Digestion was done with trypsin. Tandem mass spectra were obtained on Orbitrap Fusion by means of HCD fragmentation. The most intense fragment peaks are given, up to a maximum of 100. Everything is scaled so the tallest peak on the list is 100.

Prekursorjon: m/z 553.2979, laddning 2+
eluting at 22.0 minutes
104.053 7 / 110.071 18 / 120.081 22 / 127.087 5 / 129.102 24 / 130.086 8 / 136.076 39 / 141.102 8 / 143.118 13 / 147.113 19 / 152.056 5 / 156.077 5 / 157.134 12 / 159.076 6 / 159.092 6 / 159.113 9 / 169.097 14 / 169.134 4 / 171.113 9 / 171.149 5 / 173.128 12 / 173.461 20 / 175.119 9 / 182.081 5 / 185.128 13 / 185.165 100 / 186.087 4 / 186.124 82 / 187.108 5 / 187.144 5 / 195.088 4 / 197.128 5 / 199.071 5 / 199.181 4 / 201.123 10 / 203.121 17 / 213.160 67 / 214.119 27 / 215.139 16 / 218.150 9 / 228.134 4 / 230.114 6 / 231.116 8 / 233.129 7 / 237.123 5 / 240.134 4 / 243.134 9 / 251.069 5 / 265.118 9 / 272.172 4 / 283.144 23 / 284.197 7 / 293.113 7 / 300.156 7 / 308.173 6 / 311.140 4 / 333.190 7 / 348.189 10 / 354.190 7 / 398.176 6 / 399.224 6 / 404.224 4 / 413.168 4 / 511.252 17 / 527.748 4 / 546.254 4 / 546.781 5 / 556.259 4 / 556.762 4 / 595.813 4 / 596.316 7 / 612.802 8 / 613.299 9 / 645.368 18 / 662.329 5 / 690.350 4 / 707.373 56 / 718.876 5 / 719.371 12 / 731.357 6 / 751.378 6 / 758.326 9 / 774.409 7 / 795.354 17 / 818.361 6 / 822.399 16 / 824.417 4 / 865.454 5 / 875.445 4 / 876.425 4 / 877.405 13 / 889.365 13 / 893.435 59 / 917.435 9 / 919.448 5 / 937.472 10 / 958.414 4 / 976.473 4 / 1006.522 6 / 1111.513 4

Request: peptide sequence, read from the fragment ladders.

The precursor's neutral mass is 1104.581 Da, given m/z 553.2979 and charge 2+.

y ladder as read from the C-terminus, with water plus a proton (19.018) as the base:
y1 147.113: +128.095 = K
y3 348.189: +201.076 = maybe N + S; order not shown
y4 511.252: +163.063 = Y
y6 707.373: +196.121 = maybe P + V; order not shown
y7 822.399: +115.026 = D
y8 893.435: +71.036 = A
y9 1006.522: +113.087 = L/I
The gap from the last y ion to the whole peptide (MH+) is 99.07, which corresponds to V

For the b series, read from the N-terminus and start from a proton (1.007):
b2 213.160: +212.153 = maybe L/I + V; order not shown
b3 284.197: +71.037 = A
b4 399.224: +115.027 = D

Putting the steps together: VLAD<196.121>Y<201.076>K. This is not a full sequence. I and L are not distinguished.

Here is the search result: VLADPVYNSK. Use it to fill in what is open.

PV accounts for the 196.121 gap (calc. 196.121).
NS accounts for the 201.076 gap (calc. 201.075).
The whole peptide comes to 1104.582 Da, against 1104.581 measured.

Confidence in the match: very strong, 99%
Fragment annotation: 129.10 [y_1-H2O+] | 130.09 [y_1-NH3+] | 136.08 [imm. Y] | 147.11 [y_1+] | 185.17 [a_2+] | 213.16 [b_2+] | 284.20 [b_3+] | 300.16 [internal LAD] | 348.19 [y_3+] | 354.19 [y_6++] | 399.22 [b_4+] | 511.25 [y_4+] | 690.35 [y_6-NH3+] | 707.37 [y_6+] | 822.40 [y_7+] | 893.44 [y_8+] | 1006.52 [y_9+]